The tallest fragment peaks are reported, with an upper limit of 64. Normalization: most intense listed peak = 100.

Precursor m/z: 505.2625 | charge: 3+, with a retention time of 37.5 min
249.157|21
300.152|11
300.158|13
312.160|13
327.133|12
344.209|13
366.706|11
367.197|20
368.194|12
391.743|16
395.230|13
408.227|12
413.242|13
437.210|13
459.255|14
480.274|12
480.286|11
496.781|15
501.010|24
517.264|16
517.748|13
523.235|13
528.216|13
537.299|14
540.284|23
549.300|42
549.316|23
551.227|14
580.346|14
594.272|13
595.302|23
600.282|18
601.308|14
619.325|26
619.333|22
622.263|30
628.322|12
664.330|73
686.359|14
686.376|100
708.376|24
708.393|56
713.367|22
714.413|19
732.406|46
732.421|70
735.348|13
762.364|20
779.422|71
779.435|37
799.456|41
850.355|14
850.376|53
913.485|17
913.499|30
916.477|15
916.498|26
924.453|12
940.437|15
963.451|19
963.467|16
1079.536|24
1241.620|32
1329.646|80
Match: ALSYYHAIDIYGK [99%]
Modified residues: none; Chemical formula: C72H104N16O20; Calculated monoisotopic mass: 1512.7613 Da; Precursor mass error: +2.9 ppm; Explained intensity: 24%; Precursor neutral mass: 1512.766 Da; Residues whose order the peaks leave open: A1-L2, S3-Y4, Y11-K13
Explained peaks:
367.197	y3
413.242	int. AIDI
480.286	y4
517.748	b9(2+)
540.284	y9(2+)
551.227	int. SYYH
595.302	y5
708.393	y6
713.367	y12-17(2+)
735.348	b6
779.435	y7
916.498	y8
1079.536	y9
1329.646	y11

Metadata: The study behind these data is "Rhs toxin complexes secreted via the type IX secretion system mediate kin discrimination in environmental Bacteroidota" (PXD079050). The sample material stems from Chryseobacterium nematophagum. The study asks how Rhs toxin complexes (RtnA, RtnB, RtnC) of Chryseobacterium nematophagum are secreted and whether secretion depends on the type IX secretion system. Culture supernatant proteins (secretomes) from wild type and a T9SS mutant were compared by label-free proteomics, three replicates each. Proteins were proteolysed with trypsin. Spectra from timsTOF HT.